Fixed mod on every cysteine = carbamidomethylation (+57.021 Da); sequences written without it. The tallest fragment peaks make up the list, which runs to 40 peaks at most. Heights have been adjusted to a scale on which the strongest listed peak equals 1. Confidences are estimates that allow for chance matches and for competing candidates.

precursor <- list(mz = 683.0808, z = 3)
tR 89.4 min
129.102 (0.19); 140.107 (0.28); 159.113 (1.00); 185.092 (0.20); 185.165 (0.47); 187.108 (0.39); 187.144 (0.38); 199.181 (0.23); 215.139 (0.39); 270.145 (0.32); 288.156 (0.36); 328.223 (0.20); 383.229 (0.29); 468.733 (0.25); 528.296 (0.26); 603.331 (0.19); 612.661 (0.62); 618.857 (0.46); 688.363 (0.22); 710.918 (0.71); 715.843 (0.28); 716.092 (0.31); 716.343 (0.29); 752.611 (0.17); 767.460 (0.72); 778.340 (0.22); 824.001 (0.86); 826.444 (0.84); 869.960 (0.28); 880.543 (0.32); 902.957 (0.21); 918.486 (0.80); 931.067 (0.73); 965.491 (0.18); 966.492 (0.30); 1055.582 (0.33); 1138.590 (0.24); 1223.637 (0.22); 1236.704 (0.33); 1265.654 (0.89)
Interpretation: SVTLLIK[Propionyl]GPNKHTLTQIK
Match probability: 0.40
Measured neutral mass: 2046.221 Da
Ions assigned: 1236.70 y11, 618.86 y11++, 710.92 y12++, 767.46 y13++, 824.00 y14++, 880.54 y15++, 931.07 y16++, 187.11 b2, 288.16 b3, 129.10 y1-H2O, 270.15 b3-H2O, 383.23 b4-H2O, 159.11 a2, 187.14 internal TL-CO, 215.14 internal TL, 328.22 internal TLL

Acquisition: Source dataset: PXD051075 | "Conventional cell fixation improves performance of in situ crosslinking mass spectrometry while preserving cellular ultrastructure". Species listed for the study: Escherichia coli and Homo sapiens. Live, formaldehyde-fixed or fixed+permeabilized A549 cells labeled with 1 mM NHS ester for 30 min, Tris-quenched, formaldehyde reversed by boiling, SP3 cleanup, trypsin digest, C18 ZipTip; nanoLC C18 50 cm, Orbitrap Eclipse DDA stepped HCD. Experimental condition: strain: A549; material: cells; treatment: no fixation; dose: 1 mM labeling reagent; time: 30 min labeling; medium: Ham's F-12K with 10% FBS. The sample was digested using trypsin. Acquired on Orbitrap Eclipse with HCD.